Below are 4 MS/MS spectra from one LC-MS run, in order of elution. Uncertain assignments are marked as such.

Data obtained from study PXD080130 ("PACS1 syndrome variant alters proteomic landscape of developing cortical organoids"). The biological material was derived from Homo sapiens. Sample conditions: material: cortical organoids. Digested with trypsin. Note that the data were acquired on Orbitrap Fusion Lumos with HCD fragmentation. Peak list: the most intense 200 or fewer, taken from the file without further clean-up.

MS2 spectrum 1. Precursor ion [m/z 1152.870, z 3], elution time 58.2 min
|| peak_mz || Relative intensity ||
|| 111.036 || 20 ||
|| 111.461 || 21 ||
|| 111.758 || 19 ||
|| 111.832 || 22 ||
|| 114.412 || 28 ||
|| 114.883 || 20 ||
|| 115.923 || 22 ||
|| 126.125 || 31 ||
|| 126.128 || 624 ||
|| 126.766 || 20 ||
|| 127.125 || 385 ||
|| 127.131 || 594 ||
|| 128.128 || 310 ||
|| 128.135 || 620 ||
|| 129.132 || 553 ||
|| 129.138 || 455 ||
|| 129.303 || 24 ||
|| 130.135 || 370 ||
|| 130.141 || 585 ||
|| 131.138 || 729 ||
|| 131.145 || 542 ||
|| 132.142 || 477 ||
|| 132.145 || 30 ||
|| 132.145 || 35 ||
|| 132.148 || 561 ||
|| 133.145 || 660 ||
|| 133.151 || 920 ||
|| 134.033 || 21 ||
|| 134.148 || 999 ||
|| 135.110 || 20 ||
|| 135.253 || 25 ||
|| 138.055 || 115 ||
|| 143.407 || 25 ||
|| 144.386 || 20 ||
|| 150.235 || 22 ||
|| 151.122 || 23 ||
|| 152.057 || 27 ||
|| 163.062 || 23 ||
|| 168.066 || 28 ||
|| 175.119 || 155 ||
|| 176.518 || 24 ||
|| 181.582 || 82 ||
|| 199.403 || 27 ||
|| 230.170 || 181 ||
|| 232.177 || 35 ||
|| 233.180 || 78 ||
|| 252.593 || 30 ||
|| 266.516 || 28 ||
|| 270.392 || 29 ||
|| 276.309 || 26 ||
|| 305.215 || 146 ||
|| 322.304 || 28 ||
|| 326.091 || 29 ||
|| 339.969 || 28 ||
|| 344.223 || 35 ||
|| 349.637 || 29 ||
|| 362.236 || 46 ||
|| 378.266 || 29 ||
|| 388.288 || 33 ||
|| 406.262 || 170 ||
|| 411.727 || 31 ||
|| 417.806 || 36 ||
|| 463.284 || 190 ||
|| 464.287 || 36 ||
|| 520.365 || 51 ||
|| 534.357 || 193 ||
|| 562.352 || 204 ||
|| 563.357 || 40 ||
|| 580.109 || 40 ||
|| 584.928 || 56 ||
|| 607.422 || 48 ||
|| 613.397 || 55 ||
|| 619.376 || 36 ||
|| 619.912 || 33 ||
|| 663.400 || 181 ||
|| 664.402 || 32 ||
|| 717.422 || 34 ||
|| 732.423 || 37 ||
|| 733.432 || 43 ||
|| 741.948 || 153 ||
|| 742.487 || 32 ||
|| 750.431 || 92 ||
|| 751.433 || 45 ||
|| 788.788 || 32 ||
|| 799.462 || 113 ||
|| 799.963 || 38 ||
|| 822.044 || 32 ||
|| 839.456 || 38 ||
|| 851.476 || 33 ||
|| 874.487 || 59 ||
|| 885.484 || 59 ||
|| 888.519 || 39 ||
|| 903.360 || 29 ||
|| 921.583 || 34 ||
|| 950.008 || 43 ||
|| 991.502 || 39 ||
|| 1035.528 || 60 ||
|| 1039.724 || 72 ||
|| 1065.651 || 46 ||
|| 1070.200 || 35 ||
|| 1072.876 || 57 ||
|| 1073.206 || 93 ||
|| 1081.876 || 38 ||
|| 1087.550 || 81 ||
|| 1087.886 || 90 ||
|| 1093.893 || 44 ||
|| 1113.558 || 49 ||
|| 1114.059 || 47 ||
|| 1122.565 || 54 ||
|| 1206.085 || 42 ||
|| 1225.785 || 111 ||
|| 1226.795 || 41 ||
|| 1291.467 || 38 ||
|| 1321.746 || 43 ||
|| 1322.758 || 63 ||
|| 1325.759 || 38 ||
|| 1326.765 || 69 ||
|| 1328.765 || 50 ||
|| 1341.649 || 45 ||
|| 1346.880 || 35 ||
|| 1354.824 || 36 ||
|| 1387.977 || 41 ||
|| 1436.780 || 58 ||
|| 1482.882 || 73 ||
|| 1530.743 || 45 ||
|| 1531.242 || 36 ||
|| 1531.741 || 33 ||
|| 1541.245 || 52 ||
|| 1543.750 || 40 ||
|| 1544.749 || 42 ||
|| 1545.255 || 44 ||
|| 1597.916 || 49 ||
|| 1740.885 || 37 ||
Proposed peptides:
#1 (+304.21)-TGVTSTS(+79.97)DS(+79.97)EEEGDDQEGEK(+304.21)K(+304.21)R (highly likely, 95%)
Neutral mass: 3455.588 Da; Stretches of unproven order: S7-E11, G13-D14, G18-E19
Peak annotations: y1 at 175.119 | y2 at 607.422 | y3 at 1039.724 | y3^2 at 520.365 | y5 at 1225.785 | y5^2 at 613.397 | y6 at 1354.824 | y7 at 1482.882 | y7^2 at 741.948 | y8 at 1597.916 | y8^2 at 799.462 | y10^2 at 885.484 | y11^2 at 950.008 | b1 at 406.262 | b2 at 463.284 | b3 at 562.352 | b4 at 663.400 | b5 at 750.431 | b6 at 851.476 | y7-17^2 at 733.432 | y14-98^2 at 1113.558 | b5-18 at 732.423 | b8-98 at 1035.528 | a1 at 378.266 | a3 at 534.357 | internal-GEK(+304.21) at 619.376 | whole tag at 305.215 | reporter at 126.125 | reporter at 126.128 | reporter at 127.125 | reporter at 127.131 | reporter at 128.128 | reporter at 128.135 | reporter at 129.132 | reporter at 129.138 | reporter at 130.135 | reporter at 130.141 | reporter at 131.138 | reporter at 131.145 | reporter at 132.142 | reporter at 132.145 | reporter at 132.145 | reporter at 132.148 | reporter at 133.145 | reporter at 133.151 | reporter at 134.148 | b2 iso1 at 464.287 | b3 iso1 at 563.357 | b4 iso1 at 664.402 | b5 iso1 at 751.433 | y8^2 iso1 at 799.963 | y14-98^2 iso1 at 1114.059 | y5 iso1 at 1226.795

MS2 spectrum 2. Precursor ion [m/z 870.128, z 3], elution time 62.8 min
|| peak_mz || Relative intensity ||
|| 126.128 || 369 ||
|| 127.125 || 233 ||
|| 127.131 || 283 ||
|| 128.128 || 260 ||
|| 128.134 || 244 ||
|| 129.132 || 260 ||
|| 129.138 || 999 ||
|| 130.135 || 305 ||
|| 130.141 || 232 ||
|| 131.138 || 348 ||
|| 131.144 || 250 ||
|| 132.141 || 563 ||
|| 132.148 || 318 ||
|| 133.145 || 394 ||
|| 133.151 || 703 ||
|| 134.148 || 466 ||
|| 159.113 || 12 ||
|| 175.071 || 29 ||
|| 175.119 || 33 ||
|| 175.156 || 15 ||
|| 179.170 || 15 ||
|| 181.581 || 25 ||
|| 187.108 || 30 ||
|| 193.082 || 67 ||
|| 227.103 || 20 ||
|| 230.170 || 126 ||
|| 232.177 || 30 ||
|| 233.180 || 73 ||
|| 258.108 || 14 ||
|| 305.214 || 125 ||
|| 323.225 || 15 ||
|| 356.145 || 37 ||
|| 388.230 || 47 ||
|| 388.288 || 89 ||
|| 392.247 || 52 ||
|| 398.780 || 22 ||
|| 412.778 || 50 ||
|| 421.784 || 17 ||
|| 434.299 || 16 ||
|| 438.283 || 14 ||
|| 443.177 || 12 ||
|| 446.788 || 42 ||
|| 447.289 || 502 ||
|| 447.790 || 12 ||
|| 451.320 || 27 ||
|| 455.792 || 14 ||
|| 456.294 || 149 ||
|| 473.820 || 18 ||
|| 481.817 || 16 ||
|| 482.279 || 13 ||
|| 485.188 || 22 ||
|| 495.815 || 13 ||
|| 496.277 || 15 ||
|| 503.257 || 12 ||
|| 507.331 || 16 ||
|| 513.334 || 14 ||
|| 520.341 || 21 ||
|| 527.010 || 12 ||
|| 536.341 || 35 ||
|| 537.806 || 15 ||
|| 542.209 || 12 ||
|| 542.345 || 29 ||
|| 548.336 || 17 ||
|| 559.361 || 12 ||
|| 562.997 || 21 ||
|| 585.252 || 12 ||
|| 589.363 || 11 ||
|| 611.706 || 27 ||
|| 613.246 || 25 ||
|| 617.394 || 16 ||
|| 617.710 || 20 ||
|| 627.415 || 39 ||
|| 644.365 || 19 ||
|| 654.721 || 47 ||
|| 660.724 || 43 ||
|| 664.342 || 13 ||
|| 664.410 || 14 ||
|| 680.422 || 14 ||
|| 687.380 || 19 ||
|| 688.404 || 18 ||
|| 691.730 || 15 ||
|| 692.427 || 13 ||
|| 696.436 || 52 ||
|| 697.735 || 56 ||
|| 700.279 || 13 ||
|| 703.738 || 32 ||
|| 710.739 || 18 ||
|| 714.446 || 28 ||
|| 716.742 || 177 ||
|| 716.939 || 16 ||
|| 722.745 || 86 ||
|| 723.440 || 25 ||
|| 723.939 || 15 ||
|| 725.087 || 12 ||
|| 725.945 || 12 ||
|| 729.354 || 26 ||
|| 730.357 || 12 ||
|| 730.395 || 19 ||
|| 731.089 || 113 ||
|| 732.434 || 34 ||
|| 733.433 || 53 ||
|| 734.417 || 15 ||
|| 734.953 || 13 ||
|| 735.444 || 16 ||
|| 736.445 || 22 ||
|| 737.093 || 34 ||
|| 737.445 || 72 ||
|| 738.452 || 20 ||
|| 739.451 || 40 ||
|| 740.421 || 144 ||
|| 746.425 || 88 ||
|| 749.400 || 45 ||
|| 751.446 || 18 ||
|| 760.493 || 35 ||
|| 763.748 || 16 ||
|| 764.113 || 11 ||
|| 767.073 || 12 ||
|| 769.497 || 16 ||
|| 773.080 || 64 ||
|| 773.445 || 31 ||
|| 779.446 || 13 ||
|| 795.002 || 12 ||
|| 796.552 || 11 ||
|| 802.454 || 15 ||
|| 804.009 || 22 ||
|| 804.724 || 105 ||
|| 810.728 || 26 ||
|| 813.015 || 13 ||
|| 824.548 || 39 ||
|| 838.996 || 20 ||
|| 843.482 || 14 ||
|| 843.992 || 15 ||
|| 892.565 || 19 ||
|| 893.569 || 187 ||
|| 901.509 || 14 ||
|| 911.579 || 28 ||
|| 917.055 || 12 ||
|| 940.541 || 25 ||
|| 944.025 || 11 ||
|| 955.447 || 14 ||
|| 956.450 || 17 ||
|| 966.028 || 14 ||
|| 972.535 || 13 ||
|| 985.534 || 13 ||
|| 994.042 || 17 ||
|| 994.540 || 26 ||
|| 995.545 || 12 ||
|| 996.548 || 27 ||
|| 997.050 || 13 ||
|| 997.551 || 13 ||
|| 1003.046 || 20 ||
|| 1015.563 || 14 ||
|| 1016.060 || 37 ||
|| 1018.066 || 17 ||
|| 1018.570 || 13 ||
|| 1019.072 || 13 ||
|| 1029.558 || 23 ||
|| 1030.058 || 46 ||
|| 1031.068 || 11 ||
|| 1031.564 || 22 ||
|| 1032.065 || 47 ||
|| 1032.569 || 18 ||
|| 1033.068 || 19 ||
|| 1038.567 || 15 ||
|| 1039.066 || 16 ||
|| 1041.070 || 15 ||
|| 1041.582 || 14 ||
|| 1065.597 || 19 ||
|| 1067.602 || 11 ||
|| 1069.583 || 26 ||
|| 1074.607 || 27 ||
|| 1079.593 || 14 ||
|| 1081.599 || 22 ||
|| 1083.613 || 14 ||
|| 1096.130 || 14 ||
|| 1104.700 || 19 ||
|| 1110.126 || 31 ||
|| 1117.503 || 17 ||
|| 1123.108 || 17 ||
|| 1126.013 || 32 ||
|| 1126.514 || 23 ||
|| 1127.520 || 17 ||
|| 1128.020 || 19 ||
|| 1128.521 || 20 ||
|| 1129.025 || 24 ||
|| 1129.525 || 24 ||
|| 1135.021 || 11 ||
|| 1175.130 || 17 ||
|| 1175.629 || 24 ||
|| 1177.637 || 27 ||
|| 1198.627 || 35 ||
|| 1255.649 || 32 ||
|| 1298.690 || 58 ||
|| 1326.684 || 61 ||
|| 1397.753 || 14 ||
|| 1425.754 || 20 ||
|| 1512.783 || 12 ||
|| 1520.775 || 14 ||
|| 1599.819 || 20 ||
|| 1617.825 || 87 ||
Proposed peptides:
#1 (+304.21)-SK(+304.21)S(+79.97)PPK(+304.21)SPEEEGAVSS (more likely than not, 65%)
#2 (+304.21)-SK(+304.21)SPPK(+304.21)S(+79.97)PEEEGAVSS (less likely, 35%)
The doubt is over which residue is modified.
Neutral mass: 2607.362 Da
Peak annotations (best match): y2 at 193.082 | y12 at 1520.775 | y13 at 1617.825 | b1 at 392.247 | b2 at 824.548 | b2^2 at 412.778 | b3^2 at 496.277 | y2-18 at 175.071 | y13-18 at 1599.819 | b3-98 at 893.569 | b3-98^2 at 447.289 | b4-98^2 at 495.815 | b6-98^2 at 760.493 | b7-98^2 at 804.009 | b9-98^2 at 917.055 | b12-98^2 at 1074.607 | b13-98^2 at 1110.126 | a2 at 796.552 | internal-EGA at 258.108 | internal-PEE at 356.145 | internal-SPEE at 443.177 | internal-PEEE at 485.188 | internal-PEEEG at 542.209 | internal-PEEEGA at 613.246 | internal-PK(+304.21)S at 617.394 | internal-PPK(+304.21) at 627.415 | internal-PPK(+304.21)S at 714.446 | internal-PPK(+304.21)SPE at 940.541 | internal-PK(+304.21)SPEE at 972.535 | whole tag at 305.214 | reporter at 126.128 | reporter at 127.125 | reporter at 127.131 | reporter at 128.128 | reporter at 128.134 | reporter at 129.132 | reporter at 129.138 | reporter at 130.135 | reporter at 130.141 | reporter at 131.138 | reporter at 131.144 | reporter at 132.141 | reporter at 132.148 | reporter at 133.145 | reporter at 133.151 | reporter at 134.148 | b3-98^2 iso1 at 447.790

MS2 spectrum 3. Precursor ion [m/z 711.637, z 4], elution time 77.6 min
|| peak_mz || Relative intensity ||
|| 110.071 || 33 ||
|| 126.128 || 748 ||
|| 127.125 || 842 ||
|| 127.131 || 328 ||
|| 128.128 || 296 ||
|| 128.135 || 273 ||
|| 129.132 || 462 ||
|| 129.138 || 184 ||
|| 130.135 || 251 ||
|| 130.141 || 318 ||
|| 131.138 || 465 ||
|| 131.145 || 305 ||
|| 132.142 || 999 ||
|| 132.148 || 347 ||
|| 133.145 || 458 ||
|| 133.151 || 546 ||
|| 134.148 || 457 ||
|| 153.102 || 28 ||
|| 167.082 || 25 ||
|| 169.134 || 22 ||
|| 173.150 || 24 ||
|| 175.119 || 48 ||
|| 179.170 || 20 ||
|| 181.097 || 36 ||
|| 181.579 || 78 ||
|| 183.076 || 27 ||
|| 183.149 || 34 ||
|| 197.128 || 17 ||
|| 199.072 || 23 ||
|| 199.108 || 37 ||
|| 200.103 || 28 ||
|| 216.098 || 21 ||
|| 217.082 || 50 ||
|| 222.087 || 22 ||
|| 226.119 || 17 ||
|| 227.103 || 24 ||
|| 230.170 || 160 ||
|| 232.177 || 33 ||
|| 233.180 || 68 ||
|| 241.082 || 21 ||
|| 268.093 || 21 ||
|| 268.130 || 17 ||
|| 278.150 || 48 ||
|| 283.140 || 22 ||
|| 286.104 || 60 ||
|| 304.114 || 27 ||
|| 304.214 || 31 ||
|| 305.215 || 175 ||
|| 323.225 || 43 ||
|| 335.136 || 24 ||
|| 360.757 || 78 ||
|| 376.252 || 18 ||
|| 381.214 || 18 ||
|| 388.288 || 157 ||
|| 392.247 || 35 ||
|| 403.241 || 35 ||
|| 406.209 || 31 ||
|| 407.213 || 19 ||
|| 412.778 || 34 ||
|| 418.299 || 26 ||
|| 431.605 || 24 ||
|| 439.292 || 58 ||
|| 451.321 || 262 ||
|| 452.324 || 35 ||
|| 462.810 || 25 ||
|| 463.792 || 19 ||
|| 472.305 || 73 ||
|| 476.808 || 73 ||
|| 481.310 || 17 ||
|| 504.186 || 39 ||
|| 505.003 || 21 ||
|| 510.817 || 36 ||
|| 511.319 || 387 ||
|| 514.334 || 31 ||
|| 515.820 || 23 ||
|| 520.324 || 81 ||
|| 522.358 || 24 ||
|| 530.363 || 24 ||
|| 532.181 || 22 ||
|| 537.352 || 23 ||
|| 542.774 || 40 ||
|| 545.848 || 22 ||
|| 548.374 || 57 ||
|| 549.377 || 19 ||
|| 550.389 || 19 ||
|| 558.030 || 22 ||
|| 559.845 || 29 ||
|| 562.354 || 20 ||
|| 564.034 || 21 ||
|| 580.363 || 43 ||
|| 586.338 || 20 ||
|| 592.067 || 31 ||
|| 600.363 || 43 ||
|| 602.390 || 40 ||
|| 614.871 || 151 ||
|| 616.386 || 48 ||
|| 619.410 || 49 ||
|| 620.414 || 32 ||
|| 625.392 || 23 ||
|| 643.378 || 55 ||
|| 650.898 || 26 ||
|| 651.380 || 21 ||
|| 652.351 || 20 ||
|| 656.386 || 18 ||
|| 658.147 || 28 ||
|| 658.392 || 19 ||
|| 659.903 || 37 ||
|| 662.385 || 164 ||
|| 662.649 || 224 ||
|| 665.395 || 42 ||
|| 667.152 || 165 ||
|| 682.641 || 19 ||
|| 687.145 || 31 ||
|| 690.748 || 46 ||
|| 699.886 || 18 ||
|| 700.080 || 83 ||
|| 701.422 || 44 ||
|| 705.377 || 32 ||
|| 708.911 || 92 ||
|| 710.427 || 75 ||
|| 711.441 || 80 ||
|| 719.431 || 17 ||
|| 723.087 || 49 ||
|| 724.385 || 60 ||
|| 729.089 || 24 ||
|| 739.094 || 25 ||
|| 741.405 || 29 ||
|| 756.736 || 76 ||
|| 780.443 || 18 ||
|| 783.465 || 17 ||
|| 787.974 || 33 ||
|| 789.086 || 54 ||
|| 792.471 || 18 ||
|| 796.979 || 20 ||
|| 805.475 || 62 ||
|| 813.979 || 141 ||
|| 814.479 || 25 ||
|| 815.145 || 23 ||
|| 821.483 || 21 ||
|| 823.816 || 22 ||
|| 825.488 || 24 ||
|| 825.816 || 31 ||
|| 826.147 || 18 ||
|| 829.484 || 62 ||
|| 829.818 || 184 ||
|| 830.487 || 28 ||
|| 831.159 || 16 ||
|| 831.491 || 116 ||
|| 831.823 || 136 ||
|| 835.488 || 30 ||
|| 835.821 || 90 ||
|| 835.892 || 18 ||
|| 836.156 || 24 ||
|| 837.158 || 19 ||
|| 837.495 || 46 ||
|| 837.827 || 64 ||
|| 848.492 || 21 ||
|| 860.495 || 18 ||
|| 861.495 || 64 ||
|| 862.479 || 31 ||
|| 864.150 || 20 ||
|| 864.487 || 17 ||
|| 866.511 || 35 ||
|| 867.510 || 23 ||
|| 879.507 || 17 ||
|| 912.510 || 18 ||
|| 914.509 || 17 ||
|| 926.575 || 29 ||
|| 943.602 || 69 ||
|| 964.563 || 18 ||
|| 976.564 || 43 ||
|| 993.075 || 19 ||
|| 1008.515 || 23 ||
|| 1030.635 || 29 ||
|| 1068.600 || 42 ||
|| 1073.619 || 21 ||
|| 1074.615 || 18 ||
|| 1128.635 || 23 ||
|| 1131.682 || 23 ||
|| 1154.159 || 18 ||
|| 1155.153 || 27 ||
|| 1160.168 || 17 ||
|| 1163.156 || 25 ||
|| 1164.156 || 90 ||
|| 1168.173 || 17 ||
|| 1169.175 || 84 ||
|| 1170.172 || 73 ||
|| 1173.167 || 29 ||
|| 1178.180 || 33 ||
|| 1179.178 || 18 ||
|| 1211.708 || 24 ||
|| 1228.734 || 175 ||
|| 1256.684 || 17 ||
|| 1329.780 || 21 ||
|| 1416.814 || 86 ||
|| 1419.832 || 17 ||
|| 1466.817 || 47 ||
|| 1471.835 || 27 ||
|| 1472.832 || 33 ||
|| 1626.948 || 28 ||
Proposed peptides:
#1 (+304.21)-SK(+304.21)QS(+79.97)PISTPTSPGS(+79.97)LRK(+304.21) (highly likely, 95%)
Neutral mass: 2842.519 Da; Stretches of unproven order: S4-S14
Peak annotations: y1 at 451.321 | y2^2 at 304.214 | y3^2 at 360.757 | b1 at 392.247 | b2^2 at 412.778 | b3^2 at 476.808 | y6-98 at 943.602 | y6-98^2 at 472.305 | y7-98 at 1030.635 | y7-98^2 at 515.820 | y8-98 at 1131.682 | y9-98 at 1228.734 | y9-98^2 at 614.871 | y10-98 at 1329.780 | y10-98^2 at 665.395 | y10-18^2 at 705.377 | y11-98 at 1416.814 | y11-98^2 at 708.911 | y13-98 at 1626.948 | y13-98^2 at 813.979 | b4-98^2 at 511.319 | b5-98^2 at 559.845 | b6-98^2 at 616.386 | b7-98^2 at 659.903 | b7-18^2 at 699.886 | precursor-98^4 at 687.145 | whole tag at 305.215 | reporter at 126.128 | reporter at 127.125 | reporter at 127.131 | reporter at 128.128 | reporter at 128.135 | reporter at 129.132 | reporter at 129.138 | reporter at 130.135 | reporter at 130.141 | reporter at 131.138 | reporter at 131.145 | reporter at 132.142 | reporter at 132.148 | reporter at 133.145 | reporter at 133.151 | reporter at 134.148 | y1 iso1 at 452.324 | y13-98^2 iso1 at 814.479

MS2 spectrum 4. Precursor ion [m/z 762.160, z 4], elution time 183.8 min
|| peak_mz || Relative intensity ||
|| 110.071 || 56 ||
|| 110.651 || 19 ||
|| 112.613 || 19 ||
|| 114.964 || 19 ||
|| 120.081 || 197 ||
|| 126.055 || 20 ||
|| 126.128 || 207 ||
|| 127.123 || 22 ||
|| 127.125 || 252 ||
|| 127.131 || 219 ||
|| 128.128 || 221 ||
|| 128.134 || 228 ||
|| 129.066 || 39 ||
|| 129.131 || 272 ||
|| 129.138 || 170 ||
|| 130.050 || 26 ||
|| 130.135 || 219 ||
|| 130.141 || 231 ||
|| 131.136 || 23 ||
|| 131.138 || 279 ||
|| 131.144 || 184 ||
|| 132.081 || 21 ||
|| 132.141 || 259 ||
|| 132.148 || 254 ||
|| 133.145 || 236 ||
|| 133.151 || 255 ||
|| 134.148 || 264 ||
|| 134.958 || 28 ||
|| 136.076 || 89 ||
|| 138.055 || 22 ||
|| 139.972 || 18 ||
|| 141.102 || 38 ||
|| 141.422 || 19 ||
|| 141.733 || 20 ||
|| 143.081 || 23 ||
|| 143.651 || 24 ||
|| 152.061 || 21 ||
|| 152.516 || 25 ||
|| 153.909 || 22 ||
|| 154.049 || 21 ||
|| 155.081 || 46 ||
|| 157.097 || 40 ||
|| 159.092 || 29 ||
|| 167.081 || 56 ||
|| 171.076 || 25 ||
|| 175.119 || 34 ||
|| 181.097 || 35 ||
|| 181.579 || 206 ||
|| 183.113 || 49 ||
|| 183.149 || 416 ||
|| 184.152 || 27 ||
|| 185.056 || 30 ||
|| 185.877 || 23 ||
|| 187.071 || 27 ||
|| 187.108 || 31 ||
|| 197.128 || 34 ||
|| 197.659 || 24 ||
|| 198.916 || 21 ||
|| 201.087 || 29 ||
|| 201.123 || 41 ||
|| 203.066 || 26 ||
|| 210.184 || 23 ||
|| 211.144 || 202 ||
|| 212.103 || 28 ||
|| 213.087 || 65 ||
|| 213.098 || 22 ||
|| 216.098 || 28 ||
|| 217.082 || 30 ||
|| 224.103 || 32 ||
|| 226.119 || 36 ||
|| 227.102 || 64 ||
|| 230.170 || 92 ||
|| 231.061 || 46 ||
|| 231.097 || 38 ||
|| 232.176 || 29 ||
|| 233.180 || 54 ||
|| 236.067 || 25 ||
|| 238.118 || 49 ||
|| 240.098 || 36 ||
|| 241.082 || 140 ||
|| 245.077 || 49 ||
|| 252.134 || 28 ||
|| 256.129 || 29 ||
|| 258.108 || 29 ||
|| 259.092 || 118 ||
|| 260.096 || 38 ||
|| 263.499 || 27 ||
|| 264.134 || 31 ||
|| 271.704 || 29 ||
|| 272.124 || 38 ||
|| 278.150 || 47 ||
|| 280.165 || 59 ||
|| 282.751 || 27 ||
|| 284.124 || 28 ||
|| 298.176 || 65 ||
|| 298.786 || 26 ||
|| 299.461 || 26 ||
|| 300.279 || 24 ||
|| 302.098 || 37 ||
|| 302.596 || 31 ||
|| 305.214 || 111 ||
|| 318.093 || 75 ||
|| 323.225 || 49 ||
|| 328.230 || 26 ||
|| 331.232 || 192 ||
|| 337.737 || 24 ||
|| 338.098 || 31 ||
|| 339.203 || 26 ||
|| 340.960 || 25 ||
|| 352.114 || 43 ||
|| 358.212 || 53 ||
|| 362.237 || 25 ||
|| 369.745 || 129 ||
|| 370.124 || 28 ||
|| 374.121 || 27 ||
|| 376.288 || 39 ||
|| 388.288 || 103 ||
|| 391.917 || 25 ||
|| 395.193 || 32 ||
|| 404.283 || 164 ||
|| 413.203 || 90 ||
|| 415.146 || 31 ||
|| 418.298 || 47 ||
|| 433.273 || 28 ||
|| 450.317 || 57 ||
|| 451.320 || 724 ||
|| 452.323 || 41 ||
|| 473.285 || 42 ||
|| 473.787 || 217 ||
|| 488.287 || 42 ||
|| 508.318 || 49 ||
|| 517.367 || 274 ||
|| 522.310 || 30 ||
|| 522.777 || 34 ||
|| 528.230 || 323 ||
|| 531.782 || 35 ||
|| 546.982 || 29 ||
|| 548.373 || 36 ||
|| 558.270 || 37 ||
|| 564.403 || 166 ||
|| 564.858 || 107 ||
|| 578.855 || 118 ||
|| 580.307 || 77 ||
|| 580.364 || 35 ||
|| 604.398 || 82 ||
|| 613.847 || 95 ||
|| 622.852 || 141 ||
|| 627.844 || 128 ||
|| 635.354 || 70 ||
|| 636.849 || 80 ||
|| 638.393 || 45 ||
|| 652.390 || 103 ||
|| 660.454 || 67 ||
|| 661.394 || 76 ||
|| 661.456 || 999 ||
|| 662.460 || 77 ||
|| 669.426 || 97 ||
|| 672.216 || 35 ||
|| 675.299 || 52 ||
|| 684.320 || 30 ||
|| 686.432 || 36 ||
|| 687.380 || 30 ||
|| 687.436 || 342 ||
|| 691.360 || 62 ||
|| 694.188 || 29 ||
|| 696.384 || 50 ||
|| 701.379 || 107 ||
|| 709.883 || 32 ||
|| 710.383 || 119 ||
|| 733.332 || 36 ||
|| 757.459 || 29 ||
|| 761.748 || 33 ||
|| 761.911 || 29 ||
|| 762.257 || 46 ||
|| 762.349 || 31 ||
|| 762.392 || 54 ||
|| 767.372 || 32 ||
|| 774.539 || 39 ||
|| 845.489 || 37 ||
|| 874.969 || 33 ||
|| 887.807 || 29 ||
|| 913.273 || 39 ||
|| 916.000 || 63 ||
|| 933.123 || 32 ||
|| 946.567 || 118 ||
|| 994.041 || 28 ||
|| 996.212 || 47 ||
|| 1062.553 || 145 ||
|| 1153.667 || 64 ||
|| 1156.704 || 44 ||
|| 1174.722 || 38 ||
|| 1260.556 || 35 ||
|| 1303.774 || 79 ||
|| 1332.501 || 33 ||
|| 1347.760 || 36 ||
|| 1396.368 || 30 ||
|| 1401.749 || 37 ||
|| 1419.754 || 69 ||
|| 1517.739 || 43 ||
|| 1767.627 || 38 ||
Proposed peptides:
#1 (+304.21)-VIST(+79.97)PPT(+79.97)PIFPISDDVGAIPIK(+304.21) (highly likely, 90%)
Neutral mass: 3044.611 Da; Stretches of unproven order: T4-F10, P11-A18
Peak annotations: y1 at 451.320 | y2 at 564.403 | y3 at 661.456 | y3^2 at 331.232 | y4 at 774.539 | b1 at 404.283 | b2 at 517.367 | b3 at 604.398 | b10 at 1517.739 | b4-98 at 687.436 | b7-98 at 1062.553 | b10-98 at 1419.754 | a1 at 376.288 | internal-DVG at 272.124 | internal-PIS-18 at 280.165 | internal-PIS at 298.176 | internal-SDD at 318.093 | internal-GAIP at 339.203 | internal-PIF at 358.212 | internal-PISD at 413.203 | internal-PISDD at 528.230 | internal-PPT(+79.97)PIF at 733.332 | imm(F) at 120.081 | whole tag at 305.214 | reporter at 126.128 | reporter at 127.123 | reporter at 127.125 | reporter at 127.131 | reporter at 128.128 | reporter at 128.134 | reporter at 129.131 | reporter at 129.138 | reporter at 130.135 | reporter at 130.141 | reporter at 131.136 | reporter at 131.138 | reporter at 131.144 | reporter at 132.141 | reporter at 132.148 | reporter at 133.145 | reporter at 133.151 | reporter at 134.148 | y1 iso1 at 452.323 | y3 iso1 at 662.460